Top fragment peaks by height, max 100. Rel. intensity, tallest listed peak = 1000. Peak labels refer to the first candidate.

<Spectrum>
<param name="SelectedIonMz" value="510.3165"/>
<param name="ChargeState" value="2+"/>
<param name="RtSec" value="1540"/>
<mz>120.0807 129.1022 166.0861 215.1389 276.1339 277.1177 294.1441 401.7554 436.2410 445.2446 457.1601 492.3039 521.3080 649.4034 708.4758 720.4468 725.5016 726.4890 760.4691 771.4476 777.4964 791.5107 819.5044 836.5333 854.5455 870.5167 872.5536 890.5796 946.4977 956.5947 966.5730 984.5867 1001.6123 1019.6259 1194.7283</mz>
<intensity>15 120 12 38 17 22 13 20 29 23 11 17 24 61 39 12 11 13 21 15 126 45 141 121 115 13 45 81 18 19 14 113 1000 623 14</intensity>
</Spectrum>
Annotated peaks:
  166.0861 y1 +F
  294.1441 y2 +Q
  521.3080 y4 +KV
  649.4034 y5 +K
  777.4964 y6 +K
  890.5796 y7 +L
  726.4890 b6
  854.5455 b7 +Q
  276.1339 y2-H2O
  277.1177 y2-NH3
  760.4691 y6-NH3
  708.4758 b6-H2O
  836.5333 b7-H2O
  215.1389 a2
  1019.6259 precursor
  120.0807 imm(F)
Best candidate: ELKKKVQF
Reliability: firm
Modifications: none | Formula: C48H82N12O12 | Calculated monoisotopic mass: 1018.6175 Da | Mass error: +0.9 ppm | Explained intensity: 44% | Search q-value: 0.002

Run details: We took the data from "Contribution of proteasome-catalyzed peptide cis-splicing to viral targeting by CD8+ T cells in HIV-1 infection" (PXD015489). The sample derives from Homo sapiens. Sample conditions: strain: C8166; material: T cell line cells; treatment: uninfected; extract: HLA class I-bound peptides (W6/32 immunoprecipitation). No enzymatic digestion preceded the measurement of these peptides. Spectra were acquired on Orbitrap Fusion Lumos.